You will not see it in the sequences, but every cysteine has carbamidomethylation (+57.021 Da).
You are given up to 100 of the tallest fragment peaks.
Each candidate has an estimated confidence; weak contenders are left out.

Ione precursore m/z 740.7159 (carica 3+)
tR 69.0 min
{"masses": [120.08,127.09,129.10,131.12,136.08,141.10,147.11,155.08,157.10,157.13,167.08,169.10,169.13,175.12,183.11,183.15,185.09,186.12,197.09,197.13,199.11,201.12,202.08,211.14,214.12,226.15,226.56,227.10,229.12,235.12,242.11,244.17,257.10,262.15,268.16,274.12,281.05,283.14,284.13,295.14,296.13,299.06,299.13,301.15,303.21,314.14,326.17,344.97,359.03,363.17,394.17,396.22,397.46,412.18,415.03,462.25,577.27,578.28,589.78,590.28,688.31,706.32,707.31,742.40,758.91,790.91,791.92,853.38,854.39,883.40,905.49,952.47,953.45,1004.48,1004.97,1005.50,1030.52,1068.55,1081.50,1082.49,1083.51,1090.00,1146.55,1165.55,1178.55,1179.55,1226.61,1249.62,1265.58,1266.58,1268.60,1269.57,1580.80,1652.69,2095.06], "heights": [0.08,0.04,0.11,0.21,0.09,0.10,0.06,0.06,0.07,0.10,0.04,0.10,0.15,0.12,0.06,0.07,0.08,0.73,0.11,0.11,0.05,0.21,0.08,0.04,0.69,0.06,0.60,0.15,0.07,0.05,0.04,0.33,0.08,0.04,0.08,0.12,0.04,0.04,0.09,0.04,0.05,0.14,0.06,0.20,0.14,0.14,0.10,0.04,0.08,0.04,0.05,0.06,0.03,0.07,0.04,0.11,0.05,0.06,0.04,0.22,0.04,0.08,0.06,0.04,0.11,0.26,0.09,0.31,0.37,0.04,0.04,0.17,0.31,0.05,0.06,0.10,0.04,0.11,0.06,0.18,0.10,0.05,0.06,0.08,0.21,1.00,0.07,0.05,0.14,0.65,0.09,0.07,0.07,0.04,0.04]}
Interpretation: EVSNPLPGISSAYVM(ox)IGADKR, probable, 90%
Calculated mass: 2219.1256 Da | Backbone bonds with an ion: 7 of 20 | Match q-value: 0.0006 | Measured neutral mass: 2219.126 Da | Order taken from the database: E1-V2, S3-L6, P7-S10, S11-A12, V14-D19
Peak identities:
136.08,immonium Y
175.12,y1
201.12,a2
229.12,b2
303.21,y2
412.18,b4-H2O
758.91,y15-CH4SO^2
790.91,y15^2
905.49,y8
1068.55,y9
1226.61,y11
1580.80,y15
Probably mixed in: NVSPEVFEDTWR, 2+, precursor 739.85. Ions: b2 214.12, b3 301.15, y3 462.25, y4 577.27, y5 706.32, y6 853.38, y8 1081.50, y9 1178.55, y10 1265.58

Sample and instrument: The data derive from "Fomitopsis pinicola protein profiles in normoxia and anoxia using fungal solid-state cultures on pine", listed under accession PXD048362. The sample under study is from Fomitopsis pinicola. Digestion protease: trypsin. Instrument for these spectra: Orbitrap Exploris 480.